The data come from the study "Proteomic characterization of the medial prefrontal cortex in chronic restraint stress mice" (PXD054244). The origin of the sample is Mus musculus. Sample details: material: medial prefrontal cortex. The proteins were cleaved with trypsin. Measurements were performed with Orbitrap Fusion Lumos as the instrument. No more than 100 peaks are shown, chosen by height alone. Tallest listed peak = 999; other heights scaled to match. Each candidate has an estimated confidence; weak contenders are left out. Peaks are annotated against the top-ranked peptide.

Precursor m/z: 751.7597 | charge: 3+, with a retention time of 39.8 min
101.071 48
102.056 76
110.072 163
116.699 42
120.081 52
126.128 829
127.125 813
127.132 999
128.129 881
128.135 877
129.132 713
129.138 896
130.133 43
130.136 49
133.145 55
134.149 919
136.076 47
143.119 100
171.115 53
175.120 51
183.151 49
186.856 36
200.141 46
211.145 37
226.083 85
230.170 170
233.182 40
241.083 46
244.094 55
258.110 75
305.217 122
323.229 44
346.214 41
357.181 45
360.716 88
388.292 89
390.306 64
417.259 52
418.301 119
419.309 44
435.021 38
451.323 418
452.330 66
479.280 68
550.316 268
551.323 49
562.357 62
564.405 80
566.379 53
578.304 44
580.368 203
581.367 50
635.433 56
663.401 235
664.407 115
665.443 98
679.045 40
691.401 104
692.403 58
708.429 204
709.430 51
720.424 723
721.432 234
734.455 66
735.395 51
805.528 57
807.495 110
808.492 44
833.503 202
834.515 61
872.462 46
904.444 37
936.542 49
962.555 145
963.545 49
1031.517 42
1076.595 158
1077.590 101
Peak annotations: 101.071 is Q immonium, 102.056 is E immonium, 126.128 is tag reporter, 127.125 is tag reporter, 127.132 is tag reporter, 128.129 is tag reporter, 128.135 is tag reporter, 129.132 is tag reporter, 129.138 is tag reporter, 130.133 is tag reporter, 130.136 is tag reporter, 133.145 is tag reporter, 134.149 is tag reporter, 143.119 is internal IG-CO, 171.115 is internal IG, 226.083 is internal EN-H2O, 244.094 is internal EN, 258.110 is internal QE, 305.217 is whole tag, 357.181 is internal IEN, 451.323 is y1, 452.330 is y1 iso1, 479.280 is b2, 550.316 is b3, 551.323 is b3 iso1, 562.357 is y2-H2O, 580.368 is y2, 581.367 is y2 iso1, 663.401 is b4, 664.407 is b4 iso1, 691.401 is y3-NH3, 692.403 is y3-NH3 iso1, 708.429 is y3, 709.430 is y3 iso1, 720.424 is b5, 721.432 is b5 iso1, 807.495 is y4, 808.492 is y4 iso1, 833.503 is b6, 936.542 is y5, 962.555 is b7, 1076.595 is b8, 1077.590 is b8 iso1
Candidate: [+304.2071]-SSAIGIENIQEVQEK[+304.2071]
Assignment confidence: very strong, 99%
Alternatives: n/a
Mods: a TMTpro tag on the N-terminus and a TMTpro tag on K15 | Chemical formula: C85[13C]14H167N21[15N]4O33 | Calculated monoisotopic mass: 2252.2509 Da | Precursor error: +2.8 ppm | Cleavages seen: 12 of 14 | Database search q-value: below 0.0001 | From protein: Rap1 GTPase-activating protein 1 (Rap1gap, A2ALS5) | Species: Mus musculus | Stretches of unproven order: S1-S2, I9-Q10